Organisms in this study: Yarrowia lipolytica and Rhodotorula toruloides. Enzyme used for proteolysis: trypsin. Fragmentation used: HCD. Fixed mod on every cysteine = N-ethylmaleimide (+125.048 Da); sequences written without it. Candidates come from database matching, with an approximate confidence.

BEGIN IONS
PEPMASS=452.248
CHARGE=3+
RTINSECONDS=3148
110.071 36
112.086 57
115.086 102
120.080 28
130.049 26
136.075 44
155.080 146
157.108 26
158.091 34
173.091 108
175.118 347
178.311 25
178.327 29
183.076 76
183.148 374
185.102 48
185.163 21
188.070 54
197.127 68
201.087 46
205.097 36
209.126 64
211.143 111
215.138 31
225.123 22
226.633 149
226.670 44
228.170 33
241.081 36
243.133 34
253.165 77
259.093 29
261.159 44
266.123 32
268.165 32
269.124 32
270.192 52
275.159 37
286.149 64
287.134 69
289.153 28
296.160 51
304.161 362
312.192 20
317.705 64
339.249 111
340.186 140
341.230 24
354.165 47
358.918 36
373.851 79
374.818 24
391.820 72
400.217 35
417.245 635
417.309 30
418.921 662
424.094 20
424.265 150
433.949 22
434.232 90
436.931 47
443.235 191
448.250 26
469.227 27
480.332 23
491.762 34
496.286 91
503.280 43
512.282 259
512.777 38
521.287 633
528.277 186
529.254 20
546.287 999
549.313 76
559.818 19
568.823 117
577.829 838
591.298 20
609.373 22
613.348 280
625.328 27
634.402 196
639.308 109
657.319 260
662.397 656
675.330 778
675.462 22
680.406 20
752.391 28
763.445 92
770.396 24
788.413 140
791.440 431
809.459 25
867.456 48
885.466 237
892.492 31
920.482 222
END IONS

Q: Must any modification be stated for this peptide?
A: No modification to report.

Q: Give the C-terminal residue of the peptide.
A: Arginine, R.

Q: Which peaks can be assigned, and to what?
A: y1 +R (175.12); y2 +E (304.16); y3 +L (417.25); y3++ (209.13); y4 +E (546.29); y5 +E (675.33); y6 +L (788.41); y7 +P (885.47); y7++ (443.24); y8++ +R (521.29); y9++ +L (577.83); y10++ +A (613.35); b2 +EA (201.09); b6 (680.41); y1-H2O (157.11); y1-NH3 (158.09); y2-H2O (286.15); y2-NH3 (287.13); y3-NH3 (400.22); y4-H2O (528.28); y5-H2O (657.32); y6-H2O (770.40); y7-H2O (867.46); y7-H2O++ (434.23); y8-H2O++ (512.28); y8-NH3++ (512.78); y9-H2O++ (568.82); b2-H2O (183.08); b3-H2O (296.16); b4-H2O++ (226.63); b5-H2O (549.31); b5-H2O++ (275.16); b6-H2O (662.40); b7-H2O (791.44); b8-H2O (920.48); a2 (173.09); internal PL-CO (183.15); internal PL (211.14); internal LE-CO (215.14); internal LE-H2O (225.12); internal EE-H2O (241.08); internal LE (243.13); internal EE (259.09); internal LR (270.19); internal PLE (340.19); internal ALR (341.23); internal PLEE (469.23); internal LRPL (480.33); internal RPLE (496.29); imm R-NH3 (112.09)

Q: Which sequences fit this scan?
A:
#1 EALRPLEELER: 99%